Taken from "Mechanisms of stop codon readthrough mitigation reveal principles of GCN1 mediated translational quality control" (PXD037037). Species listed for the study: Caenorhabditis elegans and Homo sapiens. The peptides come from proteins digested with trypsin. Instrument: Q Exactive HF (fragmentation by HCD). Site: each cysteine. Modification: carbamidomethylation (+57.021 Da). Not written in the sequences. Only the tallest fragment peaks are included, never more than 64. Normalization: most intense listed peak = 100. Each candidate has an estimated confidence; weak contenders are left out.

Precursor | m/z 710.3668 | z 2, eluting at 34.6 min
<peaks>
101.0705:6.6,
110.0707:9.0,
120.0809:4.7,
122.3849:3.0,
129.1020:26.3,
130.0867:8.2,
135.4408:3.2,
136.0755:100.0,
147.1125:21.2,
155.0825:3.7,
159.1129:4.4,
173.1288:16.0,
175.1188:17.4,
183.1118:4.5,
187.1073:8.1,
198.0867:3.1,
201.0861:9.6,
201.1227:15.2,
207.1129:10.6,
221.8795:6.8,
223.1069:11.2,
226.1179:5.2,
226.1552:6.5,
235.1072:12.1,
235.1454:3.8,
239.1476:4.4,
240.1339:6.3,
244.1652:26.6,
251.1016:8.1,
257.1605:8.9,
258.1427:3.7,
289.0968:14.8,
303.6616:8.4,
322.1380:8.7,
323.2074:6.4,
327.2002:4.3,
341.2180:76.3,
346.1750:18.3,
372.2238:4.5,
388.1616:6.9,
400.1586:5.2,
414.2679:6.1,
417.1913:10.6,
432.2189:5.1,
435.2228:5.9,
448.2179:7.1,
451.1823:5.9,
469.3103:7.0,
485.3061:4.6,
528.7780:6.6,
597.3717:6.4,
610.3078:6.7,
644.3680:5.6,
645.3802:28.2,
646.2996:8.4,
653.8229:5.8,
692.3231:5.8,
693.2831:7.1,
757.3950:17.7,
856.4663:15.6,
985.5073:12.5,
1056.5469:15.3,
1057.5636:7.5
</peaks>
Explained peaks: 101.07 Q immonium, 129.10 y1-18, 130.09 y1-17, 136.08 Y immonium, 147.11 y1, 173.13 a2, 183.11 b2-18, 201.09 AE internal, 201.12 b2, 207.11 YA-28 internal, 223.11 SY-28 internal, 226.16 y2-18, 235.11 YA internal, 244.17 y2, 251.10 SY internal, 257.16 QK internal, 289.10 CQ internal, 322.14 SYA internal, 323.21 y3-18, 341.22 y3, 346.18 b3-18, 388.16 VCQ internal, 417.19 CQK internal, 435.22 b4, 451.18 SYAE internal, 469.31 y4, 528.78 y9^2+, 597.37 y5, 610.31 y10^2+, 653.82 y11^2+, 757.40 y6, 856.47 y7, 985.51 y8, 1056.55 y9
Candidate: LSYAEVCQKPPK
Confidence in the match: 99%
Formula: C63H102N16O19S
Error: -2.6 ppm
Intensity explained: 73%
Cleavages seen: 11 of 11
Protein match: La-related protein 4 (LARP4, Q71RC2)
Residues: 617-628
Neutral mass: 1418.719 Da
Order taken from the database: none